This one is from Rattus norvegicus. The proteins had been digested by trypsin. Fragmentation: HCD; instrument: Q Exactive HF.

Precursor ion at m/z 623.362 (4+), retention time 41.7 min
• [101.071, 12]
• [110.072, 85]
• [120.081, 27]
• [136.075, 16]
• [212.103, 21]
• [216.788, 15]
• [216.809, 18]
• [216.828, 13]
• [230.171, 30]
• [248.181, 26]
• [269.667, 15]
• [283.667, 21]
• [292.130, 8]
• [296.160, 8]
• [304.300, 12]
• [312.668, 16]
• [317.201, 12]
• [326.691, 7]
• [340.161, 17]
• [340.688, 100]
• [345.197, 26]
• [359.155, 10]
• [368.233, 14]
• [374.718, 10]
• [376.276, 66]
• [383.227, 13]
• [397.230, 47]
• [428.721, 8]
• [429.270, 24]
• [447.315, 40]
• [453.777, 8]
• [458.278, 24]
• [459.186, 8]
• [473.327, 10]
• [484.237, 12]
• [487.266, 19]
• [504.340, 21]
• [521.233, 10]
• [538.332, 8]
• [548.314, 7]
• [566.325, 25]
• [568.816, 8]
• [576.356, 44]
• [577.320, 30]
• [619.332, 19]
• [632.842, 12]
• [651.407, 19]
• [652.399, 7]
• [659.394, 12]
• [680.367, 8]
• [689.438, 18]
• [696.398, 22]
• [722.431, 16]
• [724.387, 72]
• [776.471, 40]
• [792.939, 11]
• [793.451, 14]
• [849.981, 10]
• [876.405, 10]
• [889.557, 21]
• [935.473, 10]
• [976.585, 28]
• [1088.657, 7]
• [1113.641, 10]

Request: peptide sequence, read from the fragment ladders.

The precursor ion at m/z 623.362 carries charge 4+, so its neutral mass is 2489.419 Da.

The y series goes from the C-terminus, and its starting value is water plus a proton (19.018):
y1 376.276: +357.258 = K(+229.16)
y2 447.315: +71.039 = A
y3 576.356: +129.041 = E
y4 689.438: +113.082 = L/I
y5 776.471: +87.033 = S
y6 889.557: +113.086 = L/I
y7 976.585: +87.028 = S
y8 1113.641: +137.056 = H
The gap from the last y ion to the whole peptide (MH+) is 1376.79, which corresponds to an open gap

b fragments, read from the N-terminus, starting with one proton (1.007):
b2 429.270: +428.263 = a gap that fits A + Q, after taking off the terminal +229.16 (order open)
b3 566.325: +137.055 = H
b4 680.367: +114.042 = N
b5 793.451: +113.084 = L/I

Joining the ladders at b 793.451 and y 1113.641: 584.34 = an open gap

The steps fix [428.263]HNL[584.34]HSLSLEAK[+229.1629], where a mass stands for residues that they leave open. L stands for leucine or isoleucine, which have the same mass.

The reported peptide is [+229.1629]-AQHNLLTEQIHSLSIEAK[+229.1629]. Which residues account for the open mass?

[+229.1629]-AQ accounts for the 428.263 gap (calc. 428.259).
LTEQI accounts for the 584.34 gap (calc. 584.317).
Whole peptide: calculated 2489.401 Da, measured 2489.419.

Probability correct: 0.99
Matched peaks:
376.276: y1
447.315: y2
576.356: y3
689.438: y4
776.471: y5
889.557: y6
976.585: y7
1113.641: y8
792.939: y12²⁺
429.270: b2
566.325: b3
283.667: b3²⁺
680.367: b4
340.688: b4²⁺
793.451: b5
397.230: b5²⁺
453.777: b6²⁺
568.816: b8²⁺
632.842: b9²⁺
548.314: b3-H2O
538.332: a3
359.155: internal-TEQ
101.071: immonium Q
110.072: immonium H
230.171: cleaved tag